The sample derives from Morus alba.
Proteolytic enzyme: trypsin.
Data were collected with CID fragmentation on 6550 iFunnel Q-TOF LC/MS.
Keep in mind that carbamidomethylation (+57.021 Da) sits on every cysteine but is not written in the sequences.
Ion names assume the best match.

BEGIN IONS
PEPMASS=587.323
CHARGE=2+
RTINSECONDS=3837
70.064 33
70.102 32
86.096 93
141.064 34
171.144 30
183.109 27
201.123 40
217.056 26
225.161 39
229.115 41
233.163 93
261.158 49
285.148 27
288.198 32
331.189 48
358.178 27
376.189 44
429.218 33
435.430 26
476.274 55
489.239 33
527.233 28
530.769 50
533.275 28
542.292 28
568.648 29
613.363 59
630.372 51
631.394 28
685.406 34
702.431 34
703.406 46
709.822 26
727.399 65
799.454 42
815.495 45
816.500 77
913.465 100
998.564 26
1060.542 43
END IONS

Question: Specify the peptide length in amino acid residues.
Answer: Residues: 10.

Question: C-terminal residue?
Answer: That is arginine (R).

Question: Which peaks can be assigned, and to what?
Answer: 288.198 (y2 +LR); 613.363 (y5 +PDI); 727.399 (y6 +N); 913.465 (y8 +DA); 1060.542 (y9 +F); 530.769 (y9²⁺); 261.158 (b2 +IF); 376.189 (b3 +D); 358.178 (b3-H2O); 429.218 (b4-H2O); 233.163 (a2); 201.123 (int DI-CO); 229.115 (int DI); 70.064 (imm P); 86.096 (imm L/I)

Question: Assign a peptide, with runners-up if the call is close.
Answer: IFDANPDILR [probable]

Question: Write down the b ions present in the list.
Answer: b2 and b3.